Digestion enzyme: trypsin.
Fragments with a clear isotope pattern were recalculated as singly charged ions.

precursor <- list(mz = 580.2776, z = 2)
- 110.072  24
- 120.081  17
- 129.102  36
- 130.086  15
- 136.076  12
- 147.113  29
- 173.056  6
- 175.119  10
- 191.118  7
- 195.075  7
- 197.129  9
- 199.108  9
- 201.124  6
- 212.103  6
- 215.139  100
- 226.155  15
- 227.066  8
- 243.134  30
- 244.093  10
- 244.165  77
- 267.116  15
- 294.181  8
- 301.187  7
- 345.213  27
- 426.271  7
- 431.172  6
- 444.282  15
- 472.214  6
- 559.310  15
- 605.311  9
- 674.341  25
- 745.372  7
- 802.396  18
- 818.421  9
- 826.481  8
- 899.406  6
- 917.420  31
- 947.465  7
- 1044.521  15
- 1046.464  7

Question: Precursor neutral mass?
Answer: In daltons, 1158.541, from (m/z − 1.00728) × 2.

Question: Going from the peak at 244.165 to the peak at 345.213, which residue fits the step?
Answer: The gap comes to 101.048. The residue that fits is threonine (T), residue mass 101.048.

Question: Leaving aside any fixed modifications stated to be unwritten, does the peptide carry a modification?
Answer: Yes, this peptide has deamidation on N6.

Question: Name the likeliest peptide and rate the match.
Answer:
  LEDGAN(deam)DVTPK: 0.99

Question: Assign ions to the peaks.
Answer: 147.113 is y1 | 244.165 is y2 | 345.213 is y3 | 444.282 is y4 | 559.310 is y5 | 674.341 is y6 | 745.372 is y7 | 802.396 is y8 | 917.420 is y9 | 1046.464 is y10 | 243.134 is b2 | 129.102 is y1-H2O | 130.086 is y1-NH3 | 226.155 is y2-H2O | 426.271 is y4-H2O | 899.406 is y9-H2O | 215.139 is a2 | 173.056 is internal DG | 199.108 is internal TP | 201.124 is internal VT | 244.093 is internal DGA

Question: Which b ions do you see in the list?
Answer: b2.